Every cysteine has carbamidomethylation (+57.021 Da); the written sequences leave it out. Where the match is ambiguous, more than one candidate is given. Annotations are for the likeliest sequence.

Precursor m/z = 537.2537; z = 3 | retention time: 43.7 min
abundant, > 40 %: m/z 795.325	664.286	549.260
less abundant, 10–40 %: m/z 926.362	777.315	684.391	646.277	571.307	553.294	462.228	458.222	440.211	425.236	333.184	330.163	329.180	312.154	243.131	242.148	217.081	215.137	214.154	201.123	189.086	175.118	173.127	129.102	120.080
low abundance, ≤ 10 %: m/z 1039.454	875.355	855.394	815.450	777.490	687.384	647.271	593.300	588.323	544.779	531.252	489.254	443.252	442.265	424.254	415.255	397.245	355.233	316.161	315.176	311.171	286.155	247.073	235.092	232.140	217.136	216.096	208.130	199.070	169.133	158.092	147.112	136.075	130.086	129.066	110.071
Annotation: 175.118 y1 +R; 232.140 y2 +G; 333.184 y3 +T; 462.228 y4 +E; 549.260 y5 +S; 664.286 y6 +D; 795.325 y7 +M; 926.362 y8 +M; 1039.454 y9 +L; 243.131 b2 +IE; 330.163 b3 +S; 443.252 b4 +I; 571.307 b5 +Q; 684.391 b6 +L; 158.092 y1-NH3; 315.176 y3-H2O; 316.161 y3-NH3; 646.277 y6-H2O; 777.315 y7-H2O; 312.154 b3-H2O; 425.236 b4-H2O; 553.294 b5-H2O; 215.137 a2; 415.255 a4; 531.252 p-H2O+++; 173.127 int. SI-CO; 189.086 int. ES-CO; 199.070 int. ES-H2O; 201.123 int. SI; 214.154 int. IQ-CO; 217.081 int. ES; 242.148 int. IQ; 247.073 int. MD; 311.171 int. SIQ-H2O; 329.180 int. SIQ; 355.233 int. IQL; 442.265 int. SIQL; 458.222 int. ESIQ
Top candidate: IESIQLMMDSETGR (prob. 0.99)
Elemental formula: C65H112N18O25S2 | Monoisotopic mass: 1608.7487 Da | Precursor mass error: -5.9 ppm | Intensity explained: 79% | Bonds covered: 12 of 13 | Protein match: RNA-binding protein 39 (RBM39, Q14498) | Protein positions: 276-289

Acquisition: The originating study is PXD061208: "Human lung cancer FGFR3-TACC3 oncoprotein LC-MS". Taxonomy: Homo sapiens. The sample: strain: A549; material: cell lysate immunoprecipitate; extract: anti-FLAG immunoprecipitation. The proteins were cleaved with trypsin. Spectra were acquired by HCD fragmentation; the instrument was Orbitrap Exploris 480.